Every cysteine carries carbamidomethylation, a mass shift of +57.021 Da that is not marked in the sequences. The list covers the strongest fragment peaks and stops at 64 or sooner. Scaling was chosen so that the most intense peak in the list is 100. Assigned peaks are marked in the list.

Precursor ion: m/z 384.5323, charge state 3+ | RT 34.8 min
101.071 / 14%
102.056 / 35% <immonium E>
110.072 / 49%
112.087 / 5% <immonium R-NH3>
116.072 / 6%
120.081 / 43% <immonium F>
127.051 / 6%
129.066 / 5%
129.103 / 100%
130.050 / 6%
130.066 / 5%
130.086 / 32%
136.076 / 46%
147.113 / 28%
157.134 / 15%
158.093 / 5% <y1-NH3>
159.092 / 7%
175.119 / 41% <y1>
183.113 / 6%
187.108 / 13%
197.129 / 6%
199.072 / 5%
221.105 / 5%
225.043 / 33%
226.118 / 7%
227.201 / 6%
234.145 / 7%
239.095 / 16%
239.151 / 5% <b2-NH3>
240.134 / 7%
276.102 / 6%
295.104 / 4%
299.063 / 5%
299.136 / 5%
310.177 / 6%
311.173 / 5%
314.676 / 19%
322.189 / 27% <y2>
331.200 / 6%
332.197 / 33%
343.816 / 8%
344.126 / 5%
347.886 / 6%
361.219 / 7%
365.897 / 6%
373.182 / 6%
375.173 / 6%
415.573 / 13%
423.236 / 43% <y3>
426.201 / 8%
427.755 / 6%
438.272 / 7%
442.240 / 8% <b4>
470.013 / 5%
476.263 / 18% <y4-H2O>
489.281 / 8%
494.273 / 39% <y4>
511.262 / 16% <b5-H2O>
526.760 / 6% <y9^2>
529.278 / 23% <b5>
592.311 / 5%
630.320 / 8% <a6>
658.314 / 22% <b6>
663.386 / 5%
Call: VREGSEATFR
Reliability: 0.99
Close rivals: none in contention
Modified residues: none
Molecular formula: C48H78N16O17
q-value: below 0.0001
Organism: Homo sapiens
Observed mass: 1150.575 Da
Order not shown by the fragments: R2-G4

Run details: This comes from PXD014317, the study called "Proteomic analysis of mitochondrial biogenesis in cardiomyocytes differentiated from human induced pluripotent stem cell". The study covers Homo sapiens and Mus musculus. Sample details: material: iPSC-derived cardiomyocytes; time: day 39 of differentiation; extract: mitochondria-enriched protein extract. Protease used: trypsin. Measured on Q Exactive.